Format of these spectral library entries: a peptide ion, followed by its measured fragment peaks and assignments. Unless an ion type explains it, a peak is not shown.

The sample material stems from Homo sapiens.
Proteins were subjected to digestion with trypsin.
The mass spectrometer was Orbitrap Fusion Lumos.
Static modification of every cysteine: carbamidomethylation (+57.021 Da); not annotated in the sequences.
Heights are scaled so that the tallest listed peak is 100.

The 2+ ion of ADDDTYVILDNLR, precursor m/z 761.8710
136.075 28 imm. Y
175.118 29 y1+
288.203 19 y2+
402.246 35 y3+
417.124 20 b4+
500.165 16 b5-H2O+
517.275 25 y4+
518.178 18 b5+
630.360 37 y5+
743.441 100 y6+
842.510 100 y7+
1005.575 48 y8+
1106.620 22 y9+
Match confidence: confident, 99%

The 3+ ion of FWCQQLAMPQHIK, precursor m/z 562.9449
147.113 43 y1+
159.091 100 imm. W
260.197 24 y2+
311.686 14 y5++
397.257 23 y3+
476.257 15 int. PQHI
622.366 82 y5+
750.303 24 b5+
753.413 38 y6+
824.444 47 y7+
Match confidence: confident, 99%

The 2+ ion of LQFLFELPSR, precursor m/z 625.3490
120.080 13 imm. F
225.123 16 b2-NH3+
242.149 58 b2+
359.204 18 y3+
372.195 6 b3-NH3+
389.217 25 b3+
472.286 20 y4+
601.327 16 y5+
748.399 47 y6+
861.481 38 y7+
1008.550 100 y8+
Match confidence: confident, 99%

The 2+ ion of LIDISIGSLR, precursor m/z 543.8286
175.119 10 y1+
199.180 60 a2+
201.123 8 int. IS
227.175 18 b2+
229.118 4 int. ID
342.202 31 b3+
432.258 14 y4+
632.372 46 y6+
745.456 21 y7+
860.482 100 y8+
973.566 8 y9+
Match confidence: confident, 99%